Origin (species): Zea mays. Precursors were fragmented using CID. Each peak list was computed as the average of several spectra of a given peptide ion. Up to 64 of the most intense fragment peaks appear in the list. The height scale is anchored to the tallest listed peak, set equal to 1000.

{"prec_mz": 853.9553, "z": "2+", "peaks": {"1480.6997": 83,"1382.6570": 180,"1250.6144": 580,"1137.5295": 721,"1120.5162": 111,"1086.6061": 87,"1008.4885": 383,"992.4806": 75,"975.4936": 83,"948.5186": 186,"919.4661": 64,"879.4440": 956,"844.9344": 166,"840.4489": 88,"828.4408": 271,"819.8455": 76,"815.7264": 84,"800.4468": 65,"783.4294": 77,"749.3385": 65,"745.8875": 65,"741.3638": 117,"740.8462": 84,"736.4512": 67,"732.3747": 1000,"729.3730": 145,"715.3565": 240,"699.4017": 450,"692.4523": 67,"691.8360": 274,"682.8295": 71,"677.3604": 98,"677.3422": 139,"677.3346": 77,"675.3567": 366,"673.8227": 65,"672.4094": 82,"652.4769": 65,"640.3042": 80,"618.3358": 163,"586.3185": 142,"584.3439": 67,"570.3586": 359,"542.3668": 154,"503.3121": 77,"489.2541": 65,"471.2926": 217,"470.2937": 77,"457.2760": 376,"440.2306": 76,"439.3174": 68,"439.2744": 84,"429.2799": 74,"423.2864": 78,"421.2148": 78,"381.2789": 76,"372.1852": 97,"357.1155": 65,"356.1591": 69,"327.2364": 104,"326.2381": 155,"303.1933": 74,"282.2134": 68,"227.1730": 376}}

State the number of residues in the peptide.
Peptide length = 16 residues.

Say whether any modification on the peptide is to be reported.
No, there is none to report.

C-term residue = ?
Residue: lysine (K).

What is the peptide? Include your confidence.
* LLVMLEEFGGDLSGVK (confidence 0.99)

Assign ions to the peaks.
303.1933 -> y3; 503.3121 -> y5; 618.3358 -> y6; 675.3567 -> y7; 732.3747 -> y8; 879.4440 -> y9; 440.2306 -> y9++; 1008.4885 -> y10; 1137.5295 -> y11; 1250.6144 -> y12; 1480.6997 -> y14; 740.8462 -> y14++; 227.1730 -> b2; 326.2381 -> b3; 457.2760 -> b4; 570.3586 -> b5; 699.4017 -> b6; 828.4408 -> b7; 975.4936 -> b8; 715.3565 -> y8-NH3; 1120.5162 -> y11-NH3; 439.2744 -> b4-H2O; 429.2799 -> a4; 542.3668 -> a5; 800.4468 -> a7; 844.9344 -> parent-H2O++

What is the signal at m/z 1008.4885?
mz=1008.4885; ion=y10; description=the last 10 residues (EFGGDLSGVK), charge 1+

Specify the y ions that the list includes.
y3, y5, y6, y7, y8, y9, y10, y11, y12 and y14.

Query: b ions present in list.
b2, b3, b4, b5, b6, b7 and b8.

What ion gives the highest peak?
m/z 732.3747 is labelled y8, which refers to the last 8 residues (GGDLSGVK), charge 1+.